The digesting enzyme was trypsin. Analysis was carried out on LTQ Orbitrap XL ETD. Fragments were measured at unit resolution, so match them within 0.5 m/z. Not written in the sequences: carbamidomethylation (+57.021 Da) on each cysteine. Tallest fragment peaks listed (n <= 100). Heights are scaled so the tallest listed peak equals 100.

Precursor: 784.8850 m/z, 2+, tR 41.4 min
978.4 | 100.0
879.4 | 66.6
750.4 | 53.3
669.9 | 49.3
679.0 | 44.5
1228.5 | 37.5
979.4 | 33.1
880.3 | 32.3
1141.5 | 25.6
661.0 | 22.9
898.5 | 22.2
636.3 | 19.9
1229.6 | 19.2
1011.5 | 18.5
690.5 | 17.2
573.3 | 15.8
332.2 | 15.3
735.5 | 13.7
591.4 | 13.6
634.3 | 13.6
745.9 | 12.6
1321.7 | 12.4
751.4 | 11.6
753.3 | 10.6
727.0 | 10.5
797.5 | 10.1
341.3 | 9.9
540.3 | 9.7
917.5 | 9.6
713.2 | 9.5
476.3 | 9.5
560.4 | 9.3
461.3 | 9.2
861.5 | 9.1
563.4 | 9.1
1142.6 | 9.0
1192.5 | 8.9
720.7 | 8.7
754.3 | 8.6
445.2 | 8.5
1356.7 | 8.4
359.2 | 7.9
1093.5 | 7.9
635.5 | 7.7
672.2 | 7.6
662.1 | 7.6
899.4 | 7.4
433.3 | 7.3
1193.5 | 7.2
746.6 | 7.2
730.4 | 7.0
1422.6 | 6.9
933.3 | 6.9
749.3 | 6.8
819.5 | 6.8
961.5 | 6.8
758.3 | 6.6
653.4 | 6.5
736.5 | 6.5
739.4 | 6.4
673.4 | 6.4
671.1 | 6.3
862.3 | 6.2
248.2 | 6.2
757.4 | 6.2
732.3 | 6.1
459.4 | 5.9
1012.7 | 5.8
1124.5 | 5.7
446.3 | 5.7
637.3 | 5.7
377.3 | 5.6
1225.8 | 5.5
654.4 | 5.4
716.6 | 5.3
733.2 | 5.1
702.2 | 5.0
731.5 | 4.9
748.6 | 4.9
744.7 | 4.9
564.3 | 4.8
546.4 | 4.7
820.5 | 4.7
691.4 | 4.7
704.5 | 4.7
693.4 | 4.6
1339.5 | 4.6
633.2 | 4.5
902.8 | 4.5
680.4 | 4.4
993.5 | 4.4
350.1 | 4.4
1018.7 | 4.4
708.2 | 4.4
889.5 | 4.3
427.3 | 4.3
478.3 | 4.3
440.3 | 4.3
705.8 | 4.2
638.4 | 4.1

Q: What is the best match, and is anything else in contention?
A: VIQSYVENCVETK (99%)

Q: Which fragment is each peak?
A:
248.2,y2
341.3,b3
359.2,y3-H2O
377.3,y3
440.3,y7(2+)
476.3,y4
563.4,a5
573.3,b5-H2O
591.4,b5
636.3,y5
637.3,y5+i
669.9,y11-H2O(2+)
679.0,y11(2+)
690.5,b6
691.4,b6+i
732.3,y6-H2O
735.5,y12(2+)
750.4,y6
751.4,y6+i
819.5,b7
879.4,y7
880.3,y7+i
961.5,y8-NH3
978.4,y8
979.4,y8+i
1093.5,b9
1124.5,y9-NH3
1141.5,y9
1142.6,y9+i
1192.5,b10
1193.5,b10+i
1228.5,y10
1229.6,y10+i
1321.7,b11
1339.5,y11-NH3
1356.7,y11
1422.6,b12

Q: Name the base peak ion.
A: m/z 978.4 corresponds to y8, i.e. the last 8 residues (VENCVETK), charge 1+.

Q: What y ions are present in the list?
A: y2, y3, y4, y5, y6, y7, y8, y9, y10, y11 and y12.

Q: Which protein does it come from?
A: Band 7 domain-containing protein (TCDM_10826, V5D2B9), residues 94 to 106.